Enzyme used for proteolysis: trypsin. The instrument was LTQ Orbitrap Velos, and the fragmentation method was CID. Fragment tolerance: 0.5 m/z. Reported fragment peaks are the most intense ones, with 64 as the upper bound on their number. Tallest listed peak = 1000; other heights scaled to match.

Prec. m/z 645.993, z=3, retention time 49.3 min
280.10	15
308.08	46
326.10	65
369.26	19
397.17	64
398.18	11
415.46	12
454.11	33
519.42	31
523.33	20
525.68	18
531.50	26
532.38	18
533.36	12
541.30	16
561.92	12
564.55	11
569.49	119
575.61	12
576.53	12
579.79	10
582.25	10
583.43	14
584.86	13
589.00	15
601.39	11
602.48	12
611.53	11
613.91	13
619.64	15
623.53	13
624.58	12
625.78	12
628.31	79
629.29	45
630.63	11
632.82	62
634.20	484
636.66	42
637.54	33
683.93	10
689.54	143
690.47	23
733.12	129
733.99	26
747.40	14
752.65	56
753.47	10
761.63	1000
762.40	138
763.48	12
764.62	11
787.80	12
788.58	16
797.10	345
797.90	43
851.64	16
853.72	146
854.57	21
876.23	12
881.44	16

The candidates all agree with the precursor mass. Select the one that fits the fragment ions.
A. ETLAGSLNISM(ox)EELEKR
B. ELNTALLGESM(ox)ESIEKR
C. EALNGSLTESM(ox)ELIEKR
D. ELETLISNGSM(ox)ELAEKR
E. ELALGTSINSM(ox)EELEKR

Choice A (ETLAGSLNISM(ox)EELEKR). b and y ion matches: 10 for A, 3 for B, 3 for C, 3 for D and 5 for E.

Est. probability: 99%
Fragment assignments:
519.42 → y8 2+
632.82 → y10 2+ +NI
689.54 → y11 2+ +L
733.12 → y12 2+ +S
761.63 → y13 2+ +G
797.10 → y14 2+ +A
853.72 → y15 2+ +L
569.49 → y15 3+
326.10 → b3-H2O
397.17 → b4-H2O
398.18 → b4-H2O isotope